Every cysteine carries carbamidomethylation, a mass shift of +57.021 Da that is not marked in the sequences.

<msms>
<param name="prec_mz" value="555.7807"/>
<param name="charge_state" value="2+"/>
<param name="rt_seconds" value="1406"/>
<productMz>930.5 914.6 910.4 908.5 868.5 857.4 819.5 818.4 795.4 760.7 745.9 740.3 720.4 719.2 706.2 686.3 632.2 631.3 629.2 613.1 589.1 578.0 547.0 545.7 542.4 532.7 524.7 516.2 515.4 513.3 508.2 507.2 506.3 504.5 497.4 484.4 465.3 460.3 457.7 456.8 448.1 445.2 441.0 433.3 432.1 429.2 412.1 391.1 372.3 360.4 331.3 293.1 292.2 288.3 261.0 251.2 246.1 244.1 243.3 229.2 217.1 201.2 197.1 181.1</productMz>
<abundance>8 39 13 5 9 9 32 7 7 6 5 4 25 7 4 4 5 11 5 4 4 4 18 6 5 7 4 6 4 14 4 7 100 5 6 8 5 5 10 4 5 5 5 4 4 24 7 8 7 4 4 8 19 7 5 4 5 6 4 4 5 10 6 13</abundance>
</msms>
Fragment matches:
m/z 246.1: y2
m/z 445.2: y4
m/z 516.2: y5
m/z 631.3: y6
m/z 857.4: y8
m/z 429.2: y8++
m/z 914.6: y9
m/z 457.7: y9++
m/z 506.3: y10++
m/z 197.1: b2
m/z 229.2: y2-NH3
m/z 547.0: precursor-H2O++
m/z 632.2: y6 isotope
Proposed peptides: {"VPGPEDAAQAR": 0.99}
Calculated monoisotopic mass: 1109.5465 Da; Precursor mass error: +0.3 ppm; Bonds covered: 7 of 10; From protein: Egl nine homolog 1 (Egln1, Q91YE3); Residues: 103-113; Observed mass: 1109.547 Da; Order taken from the database: P4-E5, A8-Q9, A10-R11

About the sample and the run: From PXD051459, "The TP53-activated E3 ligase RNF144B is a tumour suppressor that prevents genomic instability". The sample was obtained from Mus musculus. Experimental condition: material: oncogene-expressing (E1A, HRas G12V) mouse embryonic fibroblasts; genotype: control shRNA (Renilla); medium: DMEM with 10% FBS. The protease here was trypsin. MS2 spectra: HCD, acquired on Orbitrap Eclipse. Expect fragment mass errors of up to 0.5 m/z.